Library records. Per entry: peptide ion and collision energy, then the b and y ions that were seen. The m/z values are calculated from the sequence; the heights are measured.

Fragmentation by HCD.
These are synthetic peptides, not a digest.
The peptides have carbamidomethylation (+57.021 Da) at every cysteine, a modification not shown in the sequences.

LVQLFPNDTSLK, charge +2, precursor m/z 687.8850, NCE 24
147.113 : 20 y1
213.160 : 160 b2
341.218 : 529 b3
347.229 : 10 y3
387.703 : 120 y7^2
448.277 : 30 y4
454.302 : 250 b4
461.237 : 40 y8^2
581.809 : 360 y10^2
601.371 : 180 b5
631.343 : 40 y11^2
677.346 : 20 y6
774.399 : 999 y7
921.468 : 579 y8
1034.552 : 330 y9
1162.610 : 150 y10

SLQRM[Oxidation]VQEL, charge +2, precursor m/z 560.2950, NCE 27
132.102 : 300 y1
201.123 : 270 b2
261.145 : 230 y2
316.663 : 40 b5^2
329.182 : 50 b3
366.197 : 130 b6^2
389.203 : 150 y3
430.226 : 519 b7^2
460.237 : 70 y7^2
485.283 : 100 b4
488.271 : 20 y4
494.748 : 689 b8^2
516.779 : 20 y8^2
632.318 : 170 b5
635.307 : 20 y5
731.387 : 749 b6
791.408 : 120 y6
859.445 : 999 b7
919.467 : 250 y7
988.488 : 260 b8

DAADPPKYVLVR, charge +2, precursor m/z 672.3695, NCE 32
175.119 : 40 y1
187.071 : 190 b2
258.108 : 70 b3
373.135 : 50 b4
387.271 : 20 y3
389.253 : 20 y6^2
437.779 : 130 y7^2
470.188 : 10 b5
486.305 : 999 y8^2
543.819 : 30 y9^2
579.338 : 20 y10^2
614.856 : 30 y11^2
649.403 : 70 y5
777.498 : 40 y6
874.551 : 170 y7
971.604 : 270 y8
1086.631 : 20 y9

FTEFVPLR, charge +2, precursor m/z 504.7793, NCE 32
175.119 : 100 y1
249.123 : 240 b2
378.166 : 120 b3
385.256 : 559 y3
484.324 : 300 y4
631.393 : 709 y5
760.435 : 999 y6
861.483 : 370 y7

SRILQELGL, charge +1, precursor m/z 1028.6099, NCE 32
244.140 : 289 b2
357.224 : 120 b3
470.309 : 253 b4
559.309 : 144 y5
598.367 : 229 b5
727.410 : 999 b6
840.494 : 265 b7
897.515 : 277 b8

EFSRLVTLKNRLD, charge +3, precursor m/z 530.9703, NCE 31
134.045 : 20 y1
247.129 : 20 y2
277.118 : 20 b2
317.171 : 40 b5^2
323.188 : 300 y5^2
366.706 : 30 b6^2
379.730 : 190 y6^2
403.230 : 60 y3
417.229 : 40 b7^2
430.253 : 230 y7^2
479.788 : 30 y8^2
517.273 : 979 y4
520.251 : 70 b4
536.330 : 50 y9^2
614.380 : 40 y10^2
633.336 : 170 b5
645.368 : 999 y5
657.896 : 589 y11^2
672.891 : 30 b11^2
731.430 : 270 y12^2
732.404 : 230 b6
758.452 : 370 y6
833.452 : 260 b7
859.500 : 400 y7
946.536 : 160 b8
958.568 : 30 y8

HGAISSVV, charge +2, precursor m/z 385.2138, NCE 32
118.086 : 999 y1
195.088 : 459 b2
217.155 : 102 y2
266.125 : 673 b3
379.209 : 693 b4
466.241 : 153 b5
553.273 : 550 b6
652.341 : 112 b7

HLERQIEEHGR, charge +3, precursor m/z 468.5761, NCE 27
175.119 : 30 y1
185.103 : 20 y3^2
232.140 : 20 y2
249.625 : 10 y4^2
251.150 : 150 b2
268.651 : 40 b4^2
332.680 : 50 b5^2
369.199 : 90 y3
389.222 : 50 b6^2
453.743 : 110 b7^2
498.242 : 90 y4
512.768 : 80 y8^2
518.265 : 80 b8^2
577.289 : 659 y9^2
586.794 : 20 b9^2
615.305 : 30 b10^2
627.284 : 80 y5
633.831 : 999 y10^2
740.369 : 20 y6
868.427 : 20 y7
1035.522 : 20 b8

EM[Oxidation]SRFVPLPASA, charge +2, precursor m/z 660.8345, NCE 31
177.087 : 160 y2
248.124 : 40 y3
345.177 : 559 y4
383.681 : 50 b6^2
432.208 : 160 b7^2
458.261 : 20 y5
488.750 : 50 b8^2
520.218 : 10 b4
537.276 : 90 b9^2
555.314 : 60 y6
572.795 : 10 b10^2
667.287 : 30 b5
766.355 : 280 b6
863.408 : 20 b7
976.492 : 999 b8
1044.584 : 10 y10
1144.582 : 90 b10